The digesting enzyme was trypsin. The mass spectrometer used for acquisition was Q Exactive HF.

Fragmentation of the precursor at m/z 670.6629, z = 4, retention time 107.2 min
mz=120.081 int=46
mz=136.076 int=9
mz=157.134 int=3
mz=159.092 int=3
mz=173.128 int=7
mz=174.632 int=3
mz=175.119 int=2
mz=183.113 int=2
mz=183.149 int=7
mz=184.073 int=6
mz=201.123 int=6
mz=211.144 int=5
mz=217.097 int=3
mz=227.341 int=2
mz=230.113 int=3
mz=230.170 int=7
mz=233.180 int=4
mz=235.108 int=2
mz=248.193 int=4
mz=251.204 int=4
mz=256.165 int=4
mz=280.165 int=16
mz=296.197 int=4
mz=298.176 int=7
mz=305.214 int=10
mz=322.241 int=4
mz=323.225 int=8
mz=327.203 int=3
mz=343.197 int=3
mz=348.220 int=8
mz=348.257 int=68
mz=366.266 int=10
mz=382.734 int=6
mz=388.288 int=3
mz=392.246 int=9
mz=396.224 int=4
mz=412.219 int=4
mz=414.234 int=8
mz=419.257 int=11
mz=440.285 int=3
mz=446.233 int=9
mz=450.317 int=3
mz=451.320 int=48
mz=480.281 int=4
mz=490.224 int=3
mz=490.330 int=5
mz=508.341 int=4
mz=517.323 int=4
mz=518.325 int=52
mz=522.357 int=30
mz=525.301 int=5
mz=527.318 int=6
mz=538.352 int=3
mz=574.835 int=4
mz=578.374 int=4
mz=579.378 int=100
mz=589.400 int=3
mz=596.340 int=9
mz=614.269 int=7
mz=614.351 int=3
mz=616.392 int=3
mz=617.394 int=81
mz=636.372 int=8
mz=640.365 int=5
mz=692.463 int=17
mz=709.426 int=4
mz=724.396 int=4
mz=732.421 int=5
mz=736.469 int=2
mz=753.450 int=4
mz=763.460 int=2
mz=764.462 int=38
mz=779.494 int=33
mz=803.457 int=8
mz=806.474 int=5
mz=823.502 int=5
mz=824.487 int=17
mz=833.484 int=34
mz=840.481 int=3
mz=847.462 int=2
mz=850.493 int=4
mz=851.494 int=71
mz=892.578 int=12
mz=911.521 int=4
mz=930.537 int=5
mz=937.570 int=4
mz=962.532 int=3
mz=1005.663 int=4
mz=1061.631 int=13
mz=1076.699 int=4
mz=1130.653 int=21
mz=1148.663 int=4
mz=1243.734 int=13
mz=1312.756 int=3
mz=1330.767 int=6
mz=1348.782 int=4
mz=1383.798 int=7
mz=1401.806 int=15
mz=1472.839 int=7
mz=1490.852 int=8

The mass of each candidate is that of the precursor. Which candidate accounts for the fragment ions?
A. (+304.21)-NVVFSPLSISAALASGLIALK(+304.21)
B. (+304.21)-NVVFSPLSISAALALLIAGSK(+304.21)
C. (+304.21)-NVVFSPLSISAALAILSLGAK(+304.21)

C = (+304.21)-NVVFSPLSISAALAILSLGAK(+304.21).

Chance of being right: 0.99
Marked peaks: 120.081 (imm. F) | 173.128 (internal LS-CO) | 183.113 (internal LS-H2O) | 183.149 (internal PL-CO) | 201.123 (internal LS) | 211.144 (internal PL) | 217.097 (internal FS-H2O) | 230.113 (internal SAA) | 235.108 (internal FS) | 256.165 (internal AAL) | 280.165 (internal SPL-H2O) | 298.176 (internal SPL) | 305.214 (whole tag) | 327.203 (internal AALA) | 343.197 (internal ISAA) | 419.257 (b1) | 451.320 (y1) | 490.330 (a2) | 518.325 (b2) | 522.357 (y2) | 579.378 (y3) | 589.400 (a3) | 617.394 (b3) | 692.463 (y4) | 736.469 (a4) | 764.462 (b4) | 779.494 (y5) | 823.502 (a5) | 833.484 (b5-H2O) | 851.494 (b5) | 892.578 (y6) | 930.537 (b6-H2O) | 1005.663 (y7) | 1061.631 (b7) | 1076.699 (y8) | 1130.653 (b8-H2O) | 1148.663 (b8) | 1243.734 (b9-H2O) | 1330.767 (b10-H2O) | 1348.782 (b10) | 1401.806 (b11-H2O) | 1472.839 (b12-H2O) | 1490.852 (b12)